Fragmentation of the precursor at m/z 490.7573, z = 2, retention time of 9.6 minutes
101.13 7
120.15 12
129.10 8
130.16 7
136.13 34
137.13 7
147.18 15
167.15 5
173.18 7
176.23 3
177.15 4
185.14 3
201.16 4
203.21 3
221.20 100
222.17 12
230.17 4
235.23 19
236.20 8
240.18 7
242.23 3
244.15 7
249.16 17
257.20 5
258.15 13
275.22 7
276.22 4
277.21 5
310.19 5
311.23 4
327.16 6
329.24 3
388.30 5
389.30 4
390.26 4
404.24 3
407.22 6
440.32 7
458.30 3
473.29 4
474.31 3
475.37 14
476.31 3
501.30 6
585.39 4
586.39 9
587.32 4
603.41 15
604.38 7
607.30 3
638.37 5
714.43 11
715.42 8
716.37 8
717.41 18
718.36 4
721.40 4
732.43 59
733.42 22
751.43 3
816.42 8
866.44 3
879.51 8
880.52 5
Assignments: {"147.18": "y1 +K", "275.22": "y2 +Q", "388.30": "y3 +L", "475.37": "y4 +S", "603.41": "y5 +Q", "732.43": "y6 +E", "879.51": "y7 +F", "440.32": "y7(2+)", "249.16": "b2 +TF", "129.10": "y1-18", "257.20": "y2-18", "258.15": "y2-17", "458.30": "y4-17", "585.39": "y5-18", "586.39": "y5-17", "714.43": "y6-18", "816.42": "b7-18", "221.20": "a2", "120.15": "imm(F)", "476.31": "y4 M+1", "587.32": "y5-17 M+1", "604.38": "y5 M+1", "733.42": "y6 M+1", "880.52": "y7 M+1"}
Sequence: TFEQSLQK
Chance of being right: 0.99
Alternatives: none in contention
Elemental formula: C43H69N11O15; Monoisotopic mass: 979.4975 Da; Precursor error: +2.6 ppm; Intensity explained: 59%; Bond coverage: 7 of 7; Order not shown by the fragments: none

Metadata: The biological source of the sample is Nitrosopumilus maritimus SCM1. The proteins were cleaved with trypsin. Instrument = Orbitrap Fusion. Fragment masses are of low resolution, good to about 0.5 m/z.